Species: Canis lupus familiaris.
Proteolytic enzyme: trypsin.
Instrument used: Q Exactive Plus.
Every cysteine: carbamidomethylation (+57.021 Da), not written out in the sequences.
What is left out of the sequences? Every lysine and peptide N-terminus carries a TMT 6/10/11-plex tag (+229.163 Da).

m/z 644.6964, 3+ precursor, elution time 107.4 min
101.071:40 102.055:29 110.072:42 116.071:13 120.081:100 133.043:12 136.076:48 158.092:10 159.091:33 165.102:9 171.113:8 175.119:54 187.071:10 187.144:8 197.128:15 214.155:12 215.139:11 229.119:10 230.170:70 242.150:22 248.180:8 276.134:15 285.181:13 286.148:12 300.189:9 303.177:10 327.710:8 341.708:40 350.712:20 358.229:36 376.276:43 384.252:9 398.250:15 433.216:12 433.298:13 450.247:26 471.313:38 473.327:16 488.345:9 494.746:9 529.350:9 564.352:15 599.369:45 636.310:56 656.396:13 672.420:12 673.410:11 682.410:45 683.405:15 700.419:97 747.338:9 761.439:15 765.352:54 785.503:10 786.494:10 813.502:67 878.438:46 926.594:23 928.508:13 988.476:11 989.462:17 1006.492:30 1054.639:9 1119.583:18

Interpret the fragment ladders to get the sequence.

The neutral mass of the precursor (m/z 644.6964, 3+) is 1931.067 Da.

y ions: C-terminus first, starting mass water plus a proton (19.018):
y1 175.119: +156.101 = R
y2 303.177: +128.058 = Q
y3 450.247: +147.070 = F
y 636.310: +186.063 = a gap, perhaps W, or A + D, or E + G
y 765.352: +129.042 = E
y 878.438: +113.086 = L/I
y 1006.492: +128.054 = Q
y 1119.583: +113.091 = L/I
Subtract the last y ion from the whole peptide (MH+): 812.49 = a stretch that the mass alone does not identify

The b series is read from the N-terminus and starts from a proton (1.007):
b1 358.229: +357.222 = Q with the terminal +229.16
b2 471.313: +113.084 = L/I
b3 599.369: +128.056 = Q
b4 700.419: +101.050 = T
b5 813.502: +113.083 = L/I
b6 926.594: +113.092 = L/I
b7 1054.639: +128.045 = Q

Combined: QLQTLLQLE[186.063]FQR. These steps give only the mass of each gap. L = Leu or Ile.

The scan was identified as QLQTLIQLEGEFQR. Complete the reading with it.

GE weighs 186.064, for the gap of 186.063.
Whole peptide: calculated 1931.068 Da, measured 1931.067.

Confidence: 0.99
Identified fragments:
- y1, 175.119
- y2, 303.177
- y3, 450.247
- y5, 636.310
- y6, 765.352
- y7, 878.438
- y8, 1006.492
- y9, 1119.583
- b1, 358.229
- b2, 471.313
- b3, 599.369
- b4, 700.419
- b5, 813.502
- b6, 926.594
- b7, 1054.639
- y1-NH3, 158.092
- y2-NH3, 286.148
- y3-NH3, 433.216
- y6-H2O, 747.338
- y8-H2O, 988.476
- y8-NH3, 989.462
- y8-H2O²⁺, 494.746
- b4-H2O, 682.410
- a4, 672.420
- a5, 785.503
- internal EG, 187.071
- internal TL-CO, 187.144
- internal TL-H2O, 197.128
- internal LQ-CO, 214.155
- internal TL, 215.139
- internal LQ, 242.150
- internal FQ, 276.134
- imm(Q), 101.071
- imm(E), 102.055
- imm(F), 120.081
- cleaved tag, 230.170